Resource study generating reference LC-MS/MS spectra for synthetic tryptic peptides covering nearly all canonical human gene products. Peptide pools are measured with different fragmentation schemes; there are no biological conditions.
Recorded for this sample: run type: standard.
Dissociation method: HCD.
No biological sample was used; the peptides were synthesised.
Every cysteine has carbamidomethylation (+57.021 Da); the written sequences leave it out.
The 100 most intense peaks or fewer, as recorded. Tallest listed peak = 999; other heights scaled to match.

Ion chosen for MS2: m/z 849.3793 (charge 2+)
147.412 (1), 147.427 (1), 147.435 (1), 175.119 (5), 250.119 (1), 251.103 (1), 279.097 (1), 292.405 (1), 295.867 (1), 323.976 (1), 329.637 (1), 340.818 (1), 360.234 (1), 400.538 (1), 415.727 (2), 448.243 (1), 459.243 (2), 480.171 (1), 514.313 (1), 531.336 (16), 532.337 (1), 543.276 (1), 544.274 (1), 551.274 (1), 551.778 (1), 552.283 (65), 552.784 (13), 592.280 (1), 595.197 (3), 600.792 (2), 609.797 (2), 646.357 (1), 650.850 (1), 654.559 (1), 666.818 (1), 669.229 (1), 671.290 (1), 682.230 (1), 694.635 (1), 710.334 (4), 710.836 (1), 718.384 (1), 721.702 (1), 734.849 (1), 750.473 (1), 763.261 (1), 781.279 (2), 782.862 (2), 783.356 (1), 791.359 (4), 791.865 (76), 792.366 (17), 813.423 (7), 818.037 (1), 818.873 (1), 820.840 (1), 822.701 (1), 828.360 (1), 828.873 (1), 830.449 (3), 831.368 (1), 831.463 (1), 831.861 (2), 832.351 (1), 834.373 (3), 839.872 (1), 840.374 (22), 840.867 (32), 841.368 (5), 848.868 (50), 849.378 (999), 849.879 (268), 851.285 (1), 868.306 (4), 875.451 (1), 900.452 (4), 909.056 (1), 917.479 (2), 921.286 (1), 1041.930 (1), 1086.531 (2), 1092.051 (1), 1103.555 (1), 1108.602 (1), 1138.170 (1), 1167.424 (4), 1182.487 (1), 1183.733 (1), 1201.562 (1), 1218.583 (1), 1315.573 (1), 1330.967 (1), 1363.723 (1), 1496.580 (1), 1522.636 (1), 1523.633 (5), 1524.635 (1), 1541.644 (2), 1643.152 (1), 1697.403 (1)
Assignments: 849.378 precursor(2+) | 849.879 precursor(2+) M+1 | 791.865 y13(2+) | 552.283 y9(2+) | 840.867 precursor-NH3(2+) | 840.374 precursor-H2O(2+) | 792.366 y13(2+) M+1 | 531.336 y4 | 552.784 y9(2+) M+1 | 813.423 y7-NH3 | 1523.633 b13 | 841.368 precursor-NH3(2+) M+1 | 175.119 y1 | 900.452 y8-NH3 | 710.334 y12(2+) | 1167.424 b10 | 868.306 b7 | 830.449 y7 | 595.197 b5 | 1086.531 y9-NH3 | 917.479 y8 | 781.279 b6 | 459.243 y8(2+) | 415.727 y7(2+) | 609.797 y10(2+) | 782.862 y13-H2O(2+) | 600.792 y10-H2O(2+) | 279.097 b2 | 783.356 y13-H2O(2+) M+1 | 763.261 b6-H2O | 666.818 y11(2+) | 1524.635 b13 M+1 | 1201.562 y10-NH3 | 1103.555 y9 | 851.285 b7-NH3 | 532.337 y4 M+1 | 543.276 y9-H2O(2+) | 514.313 y4-NH3 | 480.171 b4 | 710.836 y12(2+) M+1 | 251.103 a2 | 646.357 y5 | 1218.583 y10
Peptide call: DYSNDWSPSDTVRR
Conf.: 99%
Mods: none
Neutral mass: 1696.744 Da